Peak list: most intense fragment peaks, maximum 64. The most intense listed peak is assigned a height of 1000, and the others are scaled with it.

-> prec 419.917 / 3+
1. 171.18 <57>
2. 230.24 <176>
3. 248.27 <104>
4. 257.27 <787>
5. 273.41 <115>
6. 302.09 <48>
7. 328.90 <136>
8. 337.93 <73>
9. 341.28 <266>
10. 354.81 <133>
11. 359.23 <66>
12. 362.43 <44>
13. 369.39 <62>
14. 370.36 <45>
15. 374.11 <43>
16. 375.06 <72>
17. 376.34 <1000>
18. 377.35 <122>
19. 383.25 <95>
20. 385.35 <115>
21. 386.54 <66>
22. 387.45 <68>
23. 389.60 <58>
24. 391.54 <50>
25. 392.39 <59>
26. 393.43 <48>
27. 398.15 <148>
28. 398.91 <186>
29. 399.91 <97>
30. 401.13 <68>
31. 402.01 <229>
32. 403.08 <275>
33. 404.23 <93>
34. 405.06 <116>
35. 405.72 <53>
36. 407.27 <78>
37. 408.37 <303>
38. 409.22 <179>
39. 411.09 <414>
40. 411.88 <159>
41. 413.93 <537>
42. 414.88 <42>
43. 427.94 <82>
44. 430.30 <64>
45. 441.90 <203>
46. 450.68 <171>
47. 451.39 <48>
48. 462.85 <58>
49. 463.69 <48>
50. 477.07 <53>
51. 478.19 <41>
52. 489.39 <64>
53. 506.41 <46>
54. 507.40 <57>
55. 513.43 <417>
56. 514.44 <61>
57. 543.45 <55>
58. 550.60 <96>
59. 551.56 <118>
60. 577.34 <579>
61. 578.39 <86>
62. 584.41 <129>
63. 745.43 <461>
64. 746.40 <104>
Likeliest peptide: [TMT6plex]-EAFPAHK[TMT6plex]
How sure: firm
Modifications: a TMT 6/10/11-plex tag on the N-terminus and a TMT 6/10/11-plex tag on K7 | Monoisotopic mass: 1256.7283 Da | Bond coverage: 6 of 6 | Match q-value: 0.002 | Protein match: Kelch-like protein 26 (KLHL26, Q53HC5) | Position in protein: 72-78 | Organism: Homo sapiens
Annotation:
1. 171.18 <57> [?]
2. 230.24 <176> [?]
3. 248.27 <104> [?]
4. 257.27 <787> [y2(2+)]
5. 273.41 <115> [?]
6. 302.09 <48> [?]
7. 328.90 <136> [b4-H2O(2+)]
8. 337.93 <73> [?]
9. 341.28 <266> [y4(2+)]
10. 354.81 <133> [?]
11. 359.23 <66> [b1]
12. 362.43 <44> [?]
13. 369.39 <62> [?]
14. 370.36 <45> [?]
15. 374.11 <43> [?]
16. 375.06 <72> [?]
17. 376.34 <1000> [y1]
18. 377.35 <122> [y1 isotope]
19. 383.25 <95> [?]
20. 385.35 <115> [?]
21. 386.54 <66> [?]
22. 387.45 <68> [?]
23. 389.60 <58> [?]
24. 391.54 <50> [?]
25. 392.39 <59> [?]
26. 393.43 <48> [?]
27. 398.15 <148> [?]
28. 398.91 <186> [?]
29. 399.91 <97> [?]
30. 401.13 <68> [?]
31. 402.01 <229> [?]
32. 403.08 <275> [?]
33. 404.23 <93> [?]
34. 405.06 <116> [?]
35. 405.72 <53> [?]
36. 407.27 <78> [?]
37. 408.37 <303> [?]
38. 409.22 <179> [?]
39. 411.09 <414> [?]
40. 411.88 <159> [?]
41. 413.93 <537> [precursor-H2O(3+)]
42. 414.88 <42> [?]
43. 427.94 <82> [?]
44. 430.30 <64> [b2]
45. 441.90 <203> [b6(2+)]
46. 450.68 <171> [?]
47. 451.39 <48> [?]
48. 462.85 <58> [?]
49. 463.69 <48> [?]
50. 477.07 <53> [?]
51. 478.19 <41> [?]
52. 489.39 <64> [?]
53. 506.41 <46> [?]
54. 507.40 <57> [?]
55. 513.43 <417> [y2]
56. 514.44 <61> [y2 isotope]
57. 543.45 <55> [?]
58. 550.60 <96> [?]
59. 551.56 <118> [?]
60. 577.34 <579> [b3]
61. 578.39 <86> [b3 isotope]
62. 584.41 <129> [y3]
63. 745.43 <461> [b5]
64. 746.40 <104> [b5 isotope]

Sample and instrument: Organism: Homo sapiens. Enzyme: trypsin. Spectra from Orbitrap Fusion Lumos, fragmentation method CID. Expect fragment mass errors of up to 0.5 m/z.